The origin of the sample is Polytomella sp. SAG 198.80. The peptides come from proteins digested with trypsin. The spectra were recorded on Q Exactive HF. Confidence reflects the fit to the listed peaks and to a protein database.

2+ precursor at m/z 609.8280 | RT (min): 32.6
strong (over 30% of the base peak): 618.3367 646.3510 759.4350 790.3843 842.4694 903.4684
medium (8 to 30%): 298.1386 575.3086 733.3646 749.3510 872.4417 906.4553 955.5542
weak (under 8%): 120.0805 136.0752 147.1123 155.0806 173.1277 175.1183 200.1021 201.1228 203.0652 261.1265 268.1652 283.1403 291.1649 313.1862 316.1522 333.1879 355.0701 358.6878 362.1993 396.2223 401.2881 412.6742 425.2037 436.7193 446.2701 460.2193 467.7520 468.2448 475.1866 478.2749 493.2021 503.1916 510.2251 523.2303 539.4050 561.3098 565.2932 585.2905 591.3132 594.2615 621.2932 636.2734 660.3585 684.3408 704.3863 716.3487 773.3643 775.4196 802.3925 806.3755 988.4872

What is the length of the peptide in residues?
12 residues.

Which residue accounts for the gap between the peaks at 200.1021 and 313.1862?
The gap is 113.0841, which matches leucine or isoleucine (L/I), residue mass 113.0841.

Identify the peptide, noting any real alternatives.
GAALM[Oxidation]LAELASR, 0.99

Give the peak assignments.
175.12 = y1; 200.10 = b3; 313.19 = b4; 333.19 = y3; 396.22 = b5-CH4SO; 446.27 = y4; 460.22 = b5; 575.31 = y5; 646.35 = y6; 759.44 = y7; 842.47 = y8-CH4SO; 906.46 = y8; 955.55 = y9-CH4SO

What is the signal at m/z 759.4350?
Identity of m/z 759.4350: y7 - the last 7 residues (LAELASR), charge 1+.

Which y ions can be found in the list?
y1, y3, y4, y5, y6, y7 and y8.

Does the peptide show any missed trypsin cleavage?
Zero.

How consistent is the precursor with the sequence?
The mass error is -1.9 ppm, as the calculated m/z is 609.8292.